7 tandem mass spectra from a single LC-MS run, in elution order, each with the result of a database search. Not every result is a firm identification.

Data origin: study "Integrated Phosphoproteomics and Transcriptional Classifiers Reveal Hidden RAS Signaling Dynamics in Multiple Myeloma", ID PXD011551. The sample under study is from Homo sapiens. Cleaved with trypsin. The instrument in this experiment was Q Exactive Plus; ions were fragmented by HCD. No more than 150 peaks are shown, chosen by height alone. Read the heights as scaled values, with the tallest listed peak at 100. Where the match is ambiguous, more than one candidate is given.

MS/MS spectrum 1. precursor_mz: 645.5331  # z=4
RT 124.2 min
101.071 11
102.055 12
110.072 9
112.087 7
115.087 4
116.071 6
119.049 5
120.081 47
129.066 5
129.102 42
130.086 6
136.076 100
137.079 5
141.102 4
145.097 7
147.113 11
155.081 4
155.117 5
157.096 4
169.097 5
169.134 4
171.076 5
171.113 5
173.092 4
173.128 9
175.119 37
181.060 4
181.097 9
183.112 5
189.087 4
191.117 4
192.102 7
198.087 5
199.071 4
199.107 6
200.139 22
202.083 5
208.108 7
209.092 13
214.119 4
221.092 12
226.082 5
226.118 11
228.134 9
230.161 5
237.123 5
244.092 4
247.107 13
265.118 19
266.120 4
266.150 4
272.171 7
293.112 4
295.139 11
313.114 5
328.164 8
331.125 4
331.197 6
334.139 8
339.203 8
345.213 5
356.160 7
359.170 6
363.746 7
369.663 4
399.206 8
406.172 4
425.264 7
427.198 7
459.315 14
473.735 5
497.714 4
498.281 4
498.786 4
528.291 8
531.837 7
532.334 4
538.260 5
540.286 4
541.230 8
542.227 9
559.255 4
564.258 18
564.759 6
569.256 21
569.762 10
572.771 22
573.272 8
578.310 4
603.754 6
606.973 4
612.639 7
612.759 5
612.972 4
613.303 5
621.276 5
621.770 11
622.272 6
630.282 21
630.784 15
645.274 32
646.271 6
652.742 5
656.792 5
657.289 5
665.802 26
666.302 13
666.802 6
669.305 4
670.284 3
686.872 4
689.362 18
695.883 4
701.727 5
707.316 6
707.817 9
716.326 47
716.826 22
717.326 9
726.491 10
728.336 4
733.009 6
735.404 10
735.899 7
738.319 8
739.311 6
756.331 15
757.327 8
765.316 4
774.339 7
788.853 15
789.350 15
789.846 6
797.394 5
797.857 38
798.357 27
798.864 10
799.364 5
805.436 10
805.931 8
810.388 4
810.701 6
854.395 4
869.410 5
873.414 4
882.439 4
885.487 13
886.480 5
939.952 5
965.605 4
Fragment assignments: 175.119 -> y1, 459.315 -> y3, 230.161 -> y3++, 473.735 -> y7++, 538.260 -> y8++, 359.170 -> y8+++, 765.316 -> y12++, 226.118 -> b2, 559.255 -> b5, 774.339 -> b7, 572.771 -> y9-H3PO4++, 612.759 -> y9-H2O++, 630.282 -> y10-H3PO4++, 665.802 -> y11-H3PO4++, 716.326 -> y12-H3PO4++, 797.857 -> y13-H3PO4++, 854.395 -> y14-H3PO4++, 208.108 -> b2-H2O, 209.092 -> b2-NH3, 356.160 -> b3-NH3, 427.198 -> b4-NH3, 542.227 -> b5-NH3, 669.305 -> b6-H2O, 670.284 -> b6-NH3, 756.331 -> b7-H2O, 869.410 -> b8-H2O, 101.071 -> a1, 145.097 -> internal TA-CO, 155.081 -> internal TA-H2O, 173.092 -> internal TA, 237.123 -> internal YT-CO, 244.092 -> internal DQ, 247.107 -> internal YT-H2O, 265.118 -> internal YT, 313.114 -> internal DQS-H2O, 331.125 -> internal DQS, 334.139 -> internal FAD, 102.055 -> immonium E, 112.087 -> immonium R-NH3, 120.081 -> immonium F, 136.076 -> immonium Y, 137.079 -> immonium Y isotope, 266.120 -> internal YT isotope, 573.272 -> y9-H3PO4++ isotope, 630.784 -> y10-H3PO4++ isotope, 666.302 -> y11-H3PO4++ isotope, 666.802 -> y11-H3PO4++ 2nd isotope, 716.826 -> y12-H3PO4++ isotope, 717.326 -> y12-H3PO4++ 2nd isotope, 798.357 -> y13-H3PO4++ isotope, 798.864 -> y13-H3PO4++ 2nd isotope, 799.364 -> y13-H3PO4++ 3rd isotope
Top hit: QPFADQSLYTADS[Phospho]ENEEDKRR, probability 0.99
Chemical formula: C104H160N31O44P
Calculated mass: 2578.0973 Da
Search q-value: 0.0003
Species: Homo sapiens
Order not fixed by the main ion series: Q1-P2, F3-D5, Q6-S7, L8-Y9, T10-S13, N15-D18, K19-R20

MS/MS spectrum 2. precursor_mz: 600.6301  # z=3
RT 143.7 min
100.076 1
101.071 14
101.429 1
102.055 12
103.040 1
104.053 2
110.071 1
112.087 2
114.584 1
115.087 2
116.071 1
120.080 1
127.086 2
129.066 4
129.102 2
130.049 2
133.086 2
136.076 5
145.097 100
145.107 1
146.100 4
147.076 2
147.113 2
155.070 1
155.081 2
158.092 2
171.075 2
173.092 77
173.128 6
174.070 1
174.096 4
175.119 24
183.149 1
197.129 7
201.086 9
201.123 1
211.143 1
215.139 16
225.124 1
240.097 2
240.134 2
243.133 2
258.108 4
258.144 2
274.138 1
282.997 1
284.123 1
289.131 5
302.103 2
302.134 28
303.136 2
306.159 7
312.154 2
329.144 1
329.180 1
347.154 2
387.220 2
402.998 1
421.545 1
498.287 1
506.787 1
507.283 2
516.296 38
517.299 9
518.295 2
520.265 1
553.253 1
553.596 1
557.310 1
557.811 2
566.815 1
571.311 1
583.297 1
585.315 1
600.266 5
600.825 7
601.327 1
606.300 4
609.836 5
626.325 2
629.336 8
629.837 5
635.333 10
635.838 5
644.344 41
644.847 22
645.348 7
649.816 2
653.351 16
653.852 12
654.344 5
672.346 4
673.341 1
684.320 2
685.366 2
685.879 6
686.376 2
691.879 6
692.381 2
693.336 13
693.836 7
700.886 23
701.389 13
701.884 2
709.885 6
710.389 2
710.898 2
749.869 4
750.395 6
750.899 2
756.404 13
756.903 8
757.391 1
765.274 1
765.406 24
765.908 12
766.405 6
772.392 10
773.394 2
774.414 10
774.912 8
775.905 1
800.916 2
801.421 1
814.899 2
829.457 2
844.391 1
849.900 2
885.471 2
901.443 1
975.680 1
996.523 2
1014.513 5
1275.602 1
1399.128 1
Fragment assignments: 175.119 -> y1, 306.159 -> y2, 516.296 -> y4, 520.265 -> y8++, 606.300 -> y10++, 649.816 -> y11++, 693.336 -> y12++, 749.869 -> y13++, 173.092 -> b2, 302.134 -> b3, 158.092 -> y1-NH3, 289.131 -> y2-NH3, 498.287 -> y4-H2O, 585.315 -> y5-H3PO4, 672.346 -> y6-H3PO4, 506.787 -> y9-H3PO4++, 557.310 -> y10-H3PO4++, 644.344 -> y12-H3PO4++, 684.320 -> y12-H2O++, 700.886 -> y13-H3PO4++, 765.406 -> y14-H3PO4++, 155.081 -> b2-H2O, 284.123 -> b3-H2O, 145.097 -> a2, 274.138 -> a3, 173.128 -> internal IS-CO, 183.149 -> internal PI-CO, 201.086 -> internal AE, 201.123 -> internal IS, 211.143 -> internal PI, 215.139 -> internal EI-CO, 225.124 -> internal EI-H2O, 243.133 -> internal EI, 347.154 -> internal SSTA, 102.055 -> immonium E, 104.053 -> immonium M, 112.087 -> immonium R-NH3, 146.100 -> a2 isotope, 174.096 -> b2 isotope, 303.136 -> b3 isotope, 517.299 -> y4 isotope, 644.847 -> y12-H3PO4++ isotope, 645.348 -> y12-H3PO4++ 2nd isotope, 693.836 -> y12++ isotope, 701.389 -> y13-H3PO4++ isotope, 765.908 -> y14-H3PO4++ isotope, 766.405 -> y14-H3PO4++ 2nd isotope
Top hit: TAEISSTALRSS[Phospho]PIMR, probability 0.90; TAEISSTALRS[Phospho]SPIMR, probability 0.05
Chemical formula: C71H127N22O28PS
Calculated mass: 1798.8648 Da
Species: Homo sapiens
Order not fixed by the main ion series: T1-A2, T7-A8, L9-S12, P13-I14

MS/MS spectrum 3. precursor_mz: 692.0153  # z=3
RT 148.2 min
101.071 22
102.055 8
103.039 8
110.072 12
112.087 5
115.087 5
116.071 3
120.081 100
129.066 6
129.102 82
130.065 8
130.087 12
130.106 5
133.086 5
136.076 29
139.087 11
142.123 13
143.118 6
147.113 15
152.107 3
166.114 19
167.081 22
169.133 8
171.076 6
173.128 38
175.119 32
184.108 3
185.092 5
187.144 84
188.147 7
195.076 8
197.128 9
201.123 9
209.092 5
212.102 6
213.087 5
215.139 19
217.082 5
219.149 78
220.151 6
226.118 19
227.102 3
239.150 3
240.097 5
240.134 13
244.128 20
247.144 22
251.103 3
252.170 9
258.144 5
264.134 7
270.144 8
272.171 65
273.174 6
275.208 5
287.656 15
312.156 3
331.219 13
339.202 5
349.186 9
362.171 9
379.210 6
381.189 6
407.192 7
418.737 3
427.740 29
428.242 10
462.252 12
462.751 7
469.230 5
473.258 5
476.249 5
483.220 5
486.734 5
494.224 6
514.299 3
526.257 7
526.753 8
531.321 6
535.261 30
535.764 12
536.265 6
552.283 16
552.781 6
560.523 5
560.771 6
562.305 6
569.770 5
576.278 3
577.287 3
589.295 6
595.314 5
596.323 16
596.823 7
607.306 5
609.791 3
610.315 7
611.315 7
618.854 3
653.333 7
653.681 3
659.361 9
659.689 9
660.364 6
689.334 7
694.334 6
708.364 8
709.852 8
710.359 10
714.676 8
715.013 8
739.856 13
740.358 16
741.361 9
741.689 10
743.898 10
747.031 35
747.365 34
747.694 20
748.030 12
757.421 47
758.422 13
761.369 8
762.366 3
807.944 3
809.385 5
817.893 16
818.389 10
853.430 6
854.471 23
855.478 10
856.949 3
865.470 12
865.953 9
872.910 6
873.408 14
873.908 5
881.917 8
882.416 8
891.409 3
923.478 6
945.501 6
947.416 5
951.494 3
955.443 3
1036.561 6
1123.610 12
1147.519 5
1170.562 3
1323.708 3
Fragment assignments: 147.113 -> y1, 275.208 -> y2, 531.321 -> y4, 757.421 -> y6, 379.210 -> y6++, 854.471 -> y7, 427.740 -> y7++, 247.144 -> b2, 362.171 -> b3, 653.333 -> b5, 740.358 -> b6, 129.102 -> y1-H2O, 130.087 -> y1-NH3, 514.299 -> y4-NH3, 418.737 -> y7-H2O++, 462.252 -> y8-H3PO4++, 1123.610 -> y10-H3PO4, 562.305 -> y10-H3PO4++, 618.854 -> y11-H3PO4++, 1323.708 -> y12-H3PO4, 743.898 -> y13-H3PO4++, 807.944 -> y14-H3PO4++, 865.470 -> y15-H3PO4++, 610.315 -> b11-H3PO4++, 891.409 -> b15-H2O++, 219.149 -> a2, 659.361 -> prec-H3PO4+++, 407.192 -> internal DKY, 483.220 -> internal PEQQ, 494.224 -> internal DKYS, 611.315 -> internal PEQQK, 708.364 -> internal PPEQQK, 101.071 -> immonium Q, 102.055 -> immonium E, 120.081 -> immonium F, 136.076 -> immonium Y, 130.106 -> y1-H2O isotope, 220.151 -> a2 isotope, 428.242 -> y7++ isotope, 462.751 -> y8-H3PO4++ isotope, 741.361 -> b6 isotope, 758.422 -> y6 isotope, 855.478 -> y7 isotope
Top hit: FVDKYSISLS[Phospho]PPEQQKK, probability 0.98
Chemical formula: C91H145N22O31P
Calculated mass: 2073.0184 Da
Species: Homo sapiens
Order not fixed by the main ion series: F1-V2, K4-Y5, I7-S10, P12-E13

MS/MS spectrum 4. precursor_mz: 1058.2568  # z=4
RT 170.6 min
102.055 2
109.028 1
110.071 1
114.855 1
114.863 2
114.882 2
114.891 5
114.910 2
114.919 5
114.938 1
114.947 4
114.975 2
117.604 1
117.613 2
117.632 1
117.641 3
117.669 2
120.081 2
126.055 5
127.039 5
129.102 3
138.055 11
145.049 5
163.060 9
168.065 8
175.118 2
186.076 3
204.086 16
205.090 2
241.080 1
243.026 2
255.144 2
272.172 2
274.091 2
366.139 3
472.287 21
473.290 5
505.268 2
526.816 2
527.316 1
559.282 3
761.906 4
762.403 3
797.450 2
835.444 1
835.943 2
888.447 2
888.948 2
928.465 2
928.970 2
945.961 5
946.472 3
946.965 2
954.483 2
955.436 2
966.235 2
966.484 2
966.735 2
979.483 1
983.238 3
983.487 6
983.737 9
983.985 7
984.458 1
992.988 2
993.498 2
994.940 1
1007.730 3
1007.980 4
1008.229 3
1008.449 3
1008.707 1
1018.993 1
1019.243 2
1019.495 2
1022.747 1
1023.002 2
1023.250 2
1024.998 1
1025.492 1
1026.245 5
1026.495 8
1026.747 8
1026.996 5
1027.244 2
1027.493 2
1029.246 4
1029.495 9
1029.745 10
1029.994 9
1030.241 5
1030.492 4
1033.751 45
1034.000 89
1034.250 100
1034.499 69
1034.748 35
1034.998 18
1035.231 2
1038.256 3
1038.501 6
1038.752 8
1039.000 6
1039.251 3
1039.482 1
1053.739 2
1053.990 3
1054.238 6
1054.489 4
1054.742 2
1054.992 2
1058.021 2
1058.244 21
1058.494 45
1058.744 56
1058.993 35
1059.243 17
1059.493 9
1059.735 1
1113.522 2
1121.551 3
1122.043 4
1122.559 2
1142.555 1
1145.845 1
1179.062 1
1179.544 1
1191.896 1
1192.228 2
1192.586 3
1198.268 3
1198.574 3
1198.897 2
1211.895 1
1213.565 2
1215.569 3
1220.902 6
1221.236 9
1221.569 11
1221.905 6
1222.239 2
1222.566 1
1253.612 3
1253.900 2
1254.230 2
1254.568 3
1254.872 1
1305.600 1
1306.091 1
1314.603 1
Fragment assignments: 175.118 -> y1, 272.172 -> y2, 472.287 -> y4, 797.450 -> y7, 526.816 -> y9++, 835.444 -> y15++, 928.465 -> y17++, 992.988 -> y18++, 1121.551 -> y20++, 1179.062 -> y21++, 1314.603 -> y24++, 1007.730 -> y36++++, 559.282 -> b5, 954.483 -> b9, 994.940 -> b18++, 255.144 -> y2-NH3, 1213.565 -> y22-H2O++, 1305.600 -> y24-H2O++, 888.447 -> b17-H3PO4++, 945.961 -> b18-H3PO4++, 1033.751 -> prec-H3PO4++++, 1053.739 -> prec-H2O++++, 1053.990 -> prec-NH3++++, 1058.244 -> prec++++, 102.055 -> immonium E, 473.290 -> y4 isotope, 527.316 -> y9++ isotope, 835.943 -> y15++ isotope, 888.948 -> b17-H3PO4++ isotope, 928.970 -> y17++ isotope, 993.498 -> y18++ isotope, 1007.980 -> y36++++ isotope, 1008.229 -> y36++++ 2nd isotope, 1034.000 -> prec-H3PO4++++ isotope, 1034.250 -> prec-H3PO4++++ 2nd isotope, 1034.499 -> prec-H3PO4++++ 3rd isotope, 1054.238 -> prec-NH3++++ isotope, 1054.489 -> prec-NH3++++ 2nd isotope, 1054.742 -> prec-NH3++++ 3rd isotope, 1058.494 -> prec++++ isotope, 1058.744 -> prec++++ 2nd isotope, 1058.993 -> prec++++ 3rd isotope, 1306.091 -> y24-H2O++ isotope
Top hit: SDSIRPALNS[Phospho]PVERPSSDQEEGETSAQTERVPLDLSPR, probability 0.50; SDSIRPALNSPVERPSS[Phospho]DQEEGETSAQTERVPLDLSPR, probability 0.25; SDSIRPALNSPVERPS[Phospho]SDQEEGETSAQTERVPLDLSPR, probability 0.15
Species: Homo sapiens

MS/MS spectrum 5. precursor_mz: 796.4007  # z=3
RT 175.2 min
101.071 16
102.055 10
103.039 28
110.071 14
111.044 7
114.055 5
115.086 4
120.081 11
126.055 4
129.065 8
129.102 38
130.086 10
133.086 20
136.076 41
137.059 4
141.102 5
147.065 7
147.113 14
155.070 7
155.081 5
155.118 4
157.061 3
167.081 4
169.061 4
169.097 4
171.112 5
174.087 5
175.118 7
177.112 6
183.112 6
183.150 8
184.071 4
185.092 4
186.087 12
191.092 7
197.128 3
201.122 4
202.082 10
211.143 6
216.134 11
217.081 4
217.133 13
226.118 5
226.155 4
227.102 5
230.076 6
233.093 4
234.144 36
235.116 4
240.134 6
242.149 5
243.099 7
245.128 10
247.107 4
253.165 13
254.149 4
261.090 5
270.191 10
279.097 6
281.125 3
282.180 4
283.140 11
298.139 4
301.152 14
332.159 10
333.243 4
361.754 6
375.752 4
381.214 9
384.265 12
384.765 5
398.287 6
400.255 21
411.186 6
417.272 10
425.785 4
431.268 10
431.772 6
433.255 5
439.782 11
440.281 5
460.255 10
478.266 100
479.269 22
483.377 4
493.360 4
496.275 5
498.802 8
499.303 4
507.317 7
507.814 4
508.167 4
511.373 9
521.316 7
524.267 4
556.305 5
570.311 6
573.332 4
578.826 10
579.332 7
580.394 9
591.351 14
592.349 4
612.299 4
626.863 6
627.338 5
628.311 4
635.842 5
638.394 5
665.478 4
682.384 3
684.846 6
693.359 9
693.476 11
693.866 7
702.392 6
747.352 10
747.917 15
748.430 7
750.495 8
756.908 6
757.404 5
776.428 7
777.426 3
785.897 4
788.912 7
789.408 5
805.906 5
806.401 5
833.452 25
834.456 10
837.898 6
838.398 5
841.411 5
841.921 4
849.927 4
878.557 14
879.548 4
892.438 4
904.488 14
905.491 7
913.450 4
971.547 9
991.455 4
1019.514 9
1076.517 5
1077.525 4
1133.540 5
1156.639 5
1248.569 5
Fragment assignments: 147.113 -> y1, 234.144 -> y2, 381.214 -> y3, 478.266 -> y4, 591.351 -> y5, 776.428 -> y7, 833.452 -> y8, 904.488 -> y9, 1019.514 -> y10, 1133.540 -> y11, 1248.569 -> y12, 270.191 -> b2, 398.287 -> b3, 511.373 -> b4, 570.311 -> b9++, 684.846 -> b11++, 129.102 -> y1-H2O, 130.086 -> y1-NH3, 216.134 -> y2-H2O, 460.255 -> y4-H2O, 573.332 -> y5-H2O, 702.392 -> y6-NH3, 253.165 -> b2-NH3, 493.360 -> b4-H2O, 580.394 -> b5-H3PO4, 693.476 -> b6-H3PO4, 750.495 -> b7-H3PO4, 375.752 -> b7-H3PO4++, 878.557 -> b8-H3PO4, 439.782 -> b8-H3PO4++, 521.316 -> b9-H3PO4++, 1156.639 -> b10-H3PO4, 578.826 -> b10-H3PO4++, 635.842 -> b11-H3PO4++, 693.359 -> b12-H3PO4++, 785.897 -> b15-H3PO4++, 849.927 -> b16-H3PO4++, 483.377 -> a4, 129.065 -> internal AG, 171.112 -> internal LG, 183.150 -> internal LP-CO, 186.087 -> internal GQ, 202.082 -> internal DN-CO, 211.143 -> internal LP, 217.133 -> internal PF-CO, 230.076 -> internal DN, 242.149 -> internal QL, 245.128 -> internal PF, 279.097 -> internal YD, 332.159 -> internal PFS, 508.167 -> internal YDND, 101.071 -> immonium Q, 120.081 -> immonium F, 136.076 -> immonium Y, 440.281 -> b8-H3PO4++ isotope, 479.269 -> y4 isotope, 579.332 -> b10-H3PO4++ isotope, 592.349 -> y5 isotope, 693.866 -> b12-H3PO4++ isotope, 777.426 -> y7 isotope, 834.456 -> y8 isotope, 905.491 -> y9 isotope
Top hit: LRKLS[Phospho]LGQYDNDAGGQLPFSK, probability 0.99
Chemical formula: C102H164N29O35P
Calculated mass: 2386.1682 Da
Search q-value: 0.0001
Species: Homo sapiens
Order not fixed by the main ion series: L1-R2, S5-Y9, G15-Q16

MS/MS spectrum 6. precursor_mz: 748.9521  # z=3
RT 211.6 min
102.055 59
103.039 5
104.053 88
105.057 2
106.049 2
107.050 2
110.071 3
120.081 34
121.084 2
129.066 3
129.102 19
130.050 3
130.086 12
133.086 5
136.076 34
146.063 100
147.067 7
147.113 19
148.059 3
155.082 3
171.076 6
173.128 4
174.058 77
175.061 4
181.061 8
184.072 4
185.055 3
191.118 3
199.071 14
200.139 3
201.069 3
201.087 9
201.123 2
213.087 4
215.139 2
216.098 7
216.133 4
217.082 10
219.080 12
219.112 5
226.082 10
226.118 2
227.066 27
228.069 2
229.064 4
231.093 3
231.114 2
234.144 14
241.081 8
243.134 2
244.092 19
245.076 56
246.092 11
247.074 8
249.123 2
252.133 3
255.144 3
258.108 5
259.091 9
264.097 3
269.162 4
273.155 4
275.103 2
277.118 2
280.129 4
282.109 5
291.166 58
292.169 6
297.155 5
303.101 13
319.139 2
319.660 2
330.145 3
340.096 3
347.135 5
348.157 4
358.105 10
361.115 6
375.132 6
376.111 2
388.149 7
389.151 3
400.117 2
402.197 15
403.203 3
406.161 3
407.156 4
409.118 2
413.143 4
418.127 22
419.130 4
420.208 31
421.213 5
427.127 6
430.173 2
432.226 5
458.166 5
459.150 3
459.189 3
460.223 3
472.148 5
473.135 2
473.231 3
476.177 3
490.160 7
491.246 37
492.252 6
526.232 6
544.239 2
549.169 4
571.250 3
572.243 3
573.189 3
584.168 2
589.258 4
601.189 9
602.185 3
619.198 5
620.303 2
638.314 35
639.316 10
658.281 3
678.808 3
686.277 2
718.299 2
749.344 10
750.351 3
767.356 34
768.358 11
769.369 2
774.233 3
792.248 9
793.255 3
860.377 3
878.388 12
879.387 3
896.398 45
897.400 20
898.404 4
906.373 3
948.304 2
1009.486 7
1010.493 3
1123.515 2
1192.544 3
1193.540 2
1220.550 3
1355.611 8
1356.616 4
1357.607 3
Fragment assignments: 147.113 -> y1, 234.144 -> y2, 291.166 -> y3, 420.208 -> y4, 491.246 -> y5, 638.314 -> y6, 319.660 -> y6++, 767.356 -> y7, 896.398 -> y8, 1009.486 -> y9, 1123.515 -> y10, 174.058 -> b1, 303.101 -> b2, 418.127 -> b3, 549.169 -> b4, 792.248 -> b6, 129.102 -> y1-H2O, 130.086 -> y1-NH3, 216.133 -> y2-H2O, 273.155 -> y3-H2O, 402.197 -> y4-H2O, 473.231 -> y5-H2O, 620.303 -> y6-H2O, 878.388 -> y8-H2O, 1192.544 -> y11-H3PO4, 1355.611 -> y12-H3PO4, 400.117 -> b3-H2O, 146.063 -> a1, 275.103 -> a2, 191.118 -> internal FA-CO, 201.087 -> internal AE, 215.139 -> internal IE-CO, 216.098 -> internal NE-CO, 217.082 -> internal ED-CO, 219.080 -> internal DM-CO, 219.112 -> internal FA, 226.082 -> internal NE-H2O, 227.066 -> internal ED-H2O, 241.081 -> internal EE-H2O, 243.134 -> internal IE, 244.092 -> internal NE, 245.076 -> internal ED, 246.092 -> internal MN, 247.074 -> internal DM, 249.123 -> internal EF-CO, 258.108 -> internal AEG, 259.091 -> internal EE, 277.118 -> internal EF, 330.145 -> internal EFA-H2O, 348.157 -> internal EFA, 361.115 -> internal DMN, 375.132 -> internal MNE, 388.149 -> internal EEF-H2O, 406.161 -> internal EEF, 407.156 -> internal NEY, 490.160 -> internal EDMN, 102.055 -> immonium E, 104.053 -> immonium M, 120.081 -> immonium F, 136.076 -> immonium Y, 105.057 -> immonium M isotope, 121.084 -> immonium F isotope, 147.067 -> a1 isotope, 175.061 -> b1 isotope, 228.069 -> internal ED-H2O isotope, 292.169 -> y3 isotope, 389.151 -> internal EEF-H2O isotope, 403.203 -> y4-H2O isotope, 419.130 -> b3 isotope, 421.213 -> y4 isotope, 492.252 -> y5 isotope, 639.316 -> y6 isotope, 768.358 -> y7 isotope, 793.255 -> b6 isotope, 879.387 -> y8-H2O isotope, 897.400 -> y8 isotope, 898.404 -> y8 2nd isotope, 1010.493 -> y9 isotope, 1193.540 -> y11-H3PO4 isotope, 1356.616 -> y12-H3PO4 isotope
Top hit: [Acetyl]-MEDMNEYS[Phospho]NIEEFAEGSK, probability 0.98
Chemical formula: C90H134N21O40PS2
Calculated mass: 2243.8276 Da
Species: Homo sapiens
Order not fixed by the main ion series: N5-E6, Y7-S8

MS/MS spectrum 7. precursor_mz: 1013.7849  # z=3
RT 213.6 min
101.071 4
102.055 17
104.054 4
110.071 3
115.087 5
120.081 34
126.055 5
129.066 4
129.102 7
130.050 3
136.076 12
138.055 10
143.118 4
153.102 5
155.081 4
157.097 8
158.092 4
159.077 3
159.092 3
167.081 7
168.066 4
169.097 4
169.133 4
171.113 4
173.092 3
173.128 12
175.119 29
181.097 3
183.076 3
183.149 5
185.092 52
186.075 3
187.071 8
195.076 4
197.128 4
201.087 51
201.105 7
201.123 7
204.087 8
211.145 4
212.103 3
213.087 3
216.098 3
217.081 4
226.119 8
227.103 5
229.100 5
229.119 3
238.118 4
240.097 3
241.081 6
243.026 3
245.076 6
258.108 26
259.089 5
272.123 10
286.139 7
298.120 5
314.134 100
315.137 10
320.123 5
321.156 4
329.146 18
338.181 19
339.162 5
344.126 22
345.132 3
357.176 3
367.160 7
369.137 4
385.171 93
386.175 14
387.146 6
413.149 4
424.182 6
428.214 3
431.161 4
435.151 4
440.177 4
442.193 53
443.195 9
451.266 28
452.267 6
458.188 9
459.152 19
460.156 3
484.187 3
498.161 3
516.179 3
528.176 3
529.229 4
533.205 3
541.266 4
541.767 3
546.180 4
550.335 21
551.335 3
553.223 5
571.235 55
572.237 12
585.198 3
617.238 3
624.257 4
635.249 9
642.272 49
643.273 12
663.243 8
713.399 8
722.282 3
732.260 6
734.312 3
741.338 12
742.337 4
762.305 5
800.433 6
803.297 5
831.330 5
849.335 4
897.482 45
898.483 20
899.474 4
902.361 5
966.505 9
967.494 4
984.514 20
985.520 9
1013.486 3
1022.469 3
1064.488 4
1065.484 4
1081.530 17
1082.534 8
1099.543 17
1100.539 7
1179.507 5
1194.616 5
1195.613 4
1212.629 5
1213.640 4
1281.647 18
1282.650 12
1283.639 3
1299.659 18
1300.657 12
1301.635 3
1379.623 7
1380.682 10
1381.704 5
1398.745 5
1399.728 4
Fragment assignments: 175.119 -> y1, 338.181 -> y2, 451.266 -> y3, 550.335 -> y4, 713.399 -> y5, 800.433 -> y6, 897.482 -> y7, 984.514 -> y8, 1099.543 -> y9, 1212.629 -> y10, 1299.659 -> y11, 185.092 -> b2, 314.134 -> b3, 385.171 -> b4, 442.193 -> b5, 571.235 -> b6, 642.272 -> b7, 741.338 -> b8, 158.092 -> y1-NH3, 321.156 -> y2-NH3, 966.505 -> y8-H2O, 967.494 -> y8-NH3, 1081.530 -> y9-H2O, 541.266 -> y9-H2O++, 1194.616 -> y10-H2O, 1281.647 -> y11-H2O, 1381.704 -> y12-NH3, 1022.469 -> y18-NH3++, 167.081 -> b2-H2O, 367.160 -> b4-H2O, 424.182 -> b5-H2O, 553.223 -> b6-H2O, 624.257 -> b7-H2O, 157.097 -> a2, 286.139 -> a3, 357.176 -> a4, 101.071 -> internal AG-CO, 129.066 -> internal AG, 143.118 -> internal AV-CO, 159.077 -> internal GE-CO, 171.113 -> internal AV, 173.092 -> internal AE-CO, 173.128 -> internal SL-CO, 183.076 -> internal AE-H2O, 187.071 -> internal GE, 201.087 -> internal AE, 201.105 -> internal PM-CO, 201.123 -> internal SL, 229.100 -> internal PM, 229.119 -> internal LD, 240.097 -> internal EAG-H2O, 258.108 -> internal EAG, 272.123 -> internal AEA, 320.123 -> internal DGF, 329.146 -> internal AEAG, 344.126 -> internal PMD, 435.151 -> internal DDGF, 459.152 -> internal PMDD, 516.179 -> internal PMDDG, 663.243 -> internal PMDDGF, 102.055 -> immonium E, 104.054 -> immonium M, 120.081 -> immonium F, 136.076 -> immonium Y, 315.137 -> b3 isotope, 345.132 -> internal PMD isotope, 386.175 -> b4 isotope, 443.195 -> b5 isotope, 452.267 -> y3 isotope, 460.156 -> internal PMDD isotope, 541.767 -> y9-H2O++ isotope, 551.335 -> y4 isotope, 572.237 -> b6 isotope, 643.273 -> b7 isotope, 742.337 -> b8 isotope, 898.483 -> y7 isotope, 985.520 -> y8 isotope, 1082.534 -> y9-H2O isotope, 1100.539 -> y9 isotope, 1195.613 -> y10-H2O isotope, 1213.640 -> y10 isotope, 1282.650 -> y11-H2O isotope, 1300.657 -> y11 isotope
Top hit: [Acetyl]-AAEAGEAVAS[Phospho]PMDDGFVSLDSPSYVLYR, probability 0.85; [Acetyl]-AAEAGEAVASPMDDGFVS[Phospho]LDSPSYVLYR, probability 0.10
Chemical formula: C130H196N31O49PS
Calculated mass: 3038.3257 Da
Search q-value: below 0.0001
Species: Homo sapiens
Order not fixed by the main ion series: A1-A2, A9-V17